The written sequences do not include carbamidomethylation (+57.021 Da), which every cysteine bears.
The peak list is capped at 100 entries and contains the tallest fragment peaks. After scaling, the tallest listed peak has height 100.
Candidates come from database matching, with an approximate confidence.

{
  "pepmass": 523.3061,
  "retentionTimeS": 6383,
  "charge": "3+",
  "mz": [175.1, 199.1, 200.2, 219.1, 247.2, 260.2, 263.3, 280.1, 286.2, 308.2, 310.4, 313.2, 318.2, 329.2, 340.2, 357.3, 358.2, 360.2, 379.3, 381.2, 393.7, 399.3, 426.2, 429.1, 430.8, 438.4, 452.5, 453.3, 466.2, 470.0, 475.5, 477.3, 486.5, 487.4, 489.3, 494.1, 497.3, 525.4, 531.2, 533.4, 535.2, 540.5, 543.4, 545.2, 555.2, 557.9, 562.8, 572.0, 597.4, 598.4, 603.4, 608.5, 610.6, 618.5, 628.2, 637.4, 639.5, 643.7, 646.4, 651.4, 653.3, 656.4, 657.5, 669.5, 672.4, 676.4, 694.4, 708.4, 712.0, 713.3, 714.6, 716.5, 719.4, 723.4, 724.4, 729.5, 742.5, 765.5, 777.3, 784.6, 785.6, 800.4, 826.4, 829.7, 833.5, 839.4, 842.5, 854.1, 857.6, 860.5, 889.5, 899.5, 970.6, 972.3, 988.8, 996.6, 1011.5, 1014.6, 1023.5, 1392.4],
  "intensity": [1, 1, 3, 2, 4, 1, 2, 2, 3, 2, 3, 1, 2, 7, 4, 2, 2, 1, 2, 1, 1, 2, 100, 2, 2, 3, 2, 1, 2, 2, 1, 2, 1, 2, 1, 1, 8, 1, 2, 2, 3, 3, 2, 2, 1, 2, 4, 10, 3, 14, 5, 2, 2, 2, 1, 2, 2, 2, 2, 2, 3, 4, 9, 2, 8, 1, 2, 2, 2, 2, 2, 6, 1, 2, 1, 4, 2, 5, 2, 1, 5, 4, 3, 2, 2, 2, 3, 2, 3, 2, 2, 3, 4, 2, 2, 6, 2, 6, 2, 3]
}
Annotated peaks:
ion	m/z
y3 +PGR	329.2
y4 +P	426.2
y5 +A	497.3
y6 +T	598.4
y7 +A	669.5
b4	438.4
b5²⁺ +S	263.3
b6 +F	672.4
b7 +I	785.6
b8 +G	842.5
b9 +G	899.5
b10 +A	970.6
b12²⁺ +TA	572.0
y7-H2O	651.4
y8-H2O	708.4
ID: KPIVSFIGGATAPPGR
Confidence in the match: confident
Formula: C72H118N20O19
Error: +5.3 ppm
Cleavages seen: 10 of 15
Stretches of unproven order: K1-V4, P14-R16

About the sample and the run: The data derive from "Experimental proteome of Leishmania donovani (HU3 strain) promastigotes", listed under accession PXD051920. Species of origin: Leishmania donovani. Digest: trypsin. Spectra were acquired on LTQ Orbitrap Velos. The fragment scans are low resolution (about ±0.5 m/z).